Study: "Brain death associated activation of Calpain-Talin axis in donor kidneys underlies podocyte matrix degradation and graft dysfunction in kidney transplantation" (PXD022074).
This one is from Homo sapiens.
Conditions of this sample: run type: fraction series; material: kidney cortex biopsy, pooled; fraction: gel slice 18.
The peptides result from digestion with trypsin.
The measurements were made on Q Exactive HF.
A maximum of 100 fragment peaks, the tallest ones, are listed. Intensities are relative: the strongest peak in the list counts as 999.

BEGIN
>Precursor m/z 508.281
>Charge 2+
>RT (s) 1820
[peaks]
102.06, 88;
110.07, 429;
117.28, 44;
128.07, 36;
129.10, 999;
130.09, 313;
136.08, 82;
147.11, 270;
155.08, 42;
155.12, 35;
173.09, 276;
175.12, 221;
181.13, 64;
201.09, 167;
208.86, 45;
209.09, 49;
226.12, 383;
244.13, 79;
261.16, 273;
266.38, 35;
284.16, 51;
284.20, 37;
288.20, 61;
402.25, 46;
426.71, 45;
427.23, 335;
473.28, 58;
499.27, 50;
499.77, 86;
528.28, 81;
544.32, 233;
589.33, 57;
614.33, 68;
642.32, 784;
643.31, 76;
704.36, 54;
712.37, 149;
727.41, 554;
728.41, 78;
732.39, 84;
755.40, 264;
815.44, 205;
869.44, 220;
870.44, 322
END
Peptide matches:
#1 (+42.01)-RIDTNLNK, probable
Modified residues: acetylation on the N-terminus
Chemical formula: C42H74N14O15
Explained intensity: 58%
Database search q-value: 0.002
Precursor neutral mass: 1014.547 Da
Fragment assignments:
147.11,y1 +K
261.16,y2 +N
589.33,y5 +TNL
704.36,y6 +D
427.23,b3 +(+42.01)-RID
528.28,b4 +T
642.32,b5 +N
755.40,b6 +L
869.44,b7 +N
129.10,y1-H2O
130.09,y1-NH3
244.13,y2-NH3
426.71,b7-NH3(2+)
284.20,a2
614.33,a5
727.41,a6
499.27,precursor-H2O(2+)
499.77,precursor-NH3(2+)